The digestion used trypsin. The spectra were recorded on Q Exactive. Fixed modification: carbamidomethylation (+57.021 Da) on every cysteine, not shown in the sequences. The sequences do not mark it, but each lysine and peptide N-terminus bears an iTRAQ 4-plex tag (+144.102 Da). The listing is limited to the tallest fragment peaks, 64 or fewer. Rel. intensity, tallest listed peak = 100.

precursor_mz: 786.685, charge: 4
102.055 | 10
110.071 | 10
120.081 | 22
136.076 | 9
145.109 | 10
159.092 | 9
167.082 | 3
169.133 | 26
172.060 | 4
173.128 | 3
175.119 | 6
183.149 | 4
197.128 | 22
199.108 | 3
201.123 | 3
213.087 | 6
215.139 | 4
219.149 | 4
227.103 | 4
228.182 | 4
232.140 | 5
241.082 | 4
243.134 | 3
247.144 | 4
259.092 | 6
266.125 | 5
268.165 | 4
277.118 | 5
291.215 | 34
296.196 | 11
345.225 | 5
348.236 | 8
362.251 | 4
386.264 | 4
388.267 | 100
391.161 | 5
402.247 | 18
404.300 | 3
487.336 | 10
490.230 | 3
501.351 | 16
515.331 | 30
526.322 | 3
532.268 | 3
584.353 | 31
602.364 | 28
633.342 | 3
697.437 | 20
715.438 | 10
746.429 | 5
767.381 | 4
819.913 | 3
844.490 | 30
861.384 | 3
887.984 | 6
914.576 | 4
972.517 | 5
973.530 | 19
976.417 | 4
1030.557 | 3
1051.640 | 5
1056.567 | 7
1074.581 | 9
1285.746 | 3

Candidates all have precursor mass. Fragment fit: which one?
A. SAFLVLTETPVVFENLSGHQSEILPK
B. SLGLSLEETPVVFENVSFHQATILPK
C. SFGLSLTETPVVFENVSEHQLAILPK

Candidate B. b and y ions matched to peaks: 4 for A, 16 for B and 4 for C.

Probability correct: 99%
Fragment ions: y1 = 291.215; y2 = 388.267; y3 = 501.351; y7 = 914.576; y8 = 1051.640; y8^2 = 526.322; y10 = 1285.746; y14^2 = 887.984; b1 = 232.140; b2 = 345.225; b3 = 402.247; b4 = 515.331; b5 = 602.364; b7 = 844.490; b8 = 973.530; b9 = 1074.581; b5-H2O = 584.353; b6-H2O = 697.437; b9-H2O = 1056.567; a4 = 487.336; int. PV-CO = 169.133; int. LS-CO = 173.128; int. PV = 197.128; int. TP = 199.108; int. LS = 201.123; int. TI = 215.139; int. VF-CO = 219.149; int. EE-H2O = 241.082; int. LE = 243.134; int. VF = 247.144; int. EE = 259.092; int. HQ = 266.125; int. FE = 277.118; int. PVV = 296.196; int. FEN = 391.161; int. VFEN = 490.230; immonium E = 102.055; immonium H = 110.071; immonium F = 120.081; cleaved tag = 145.109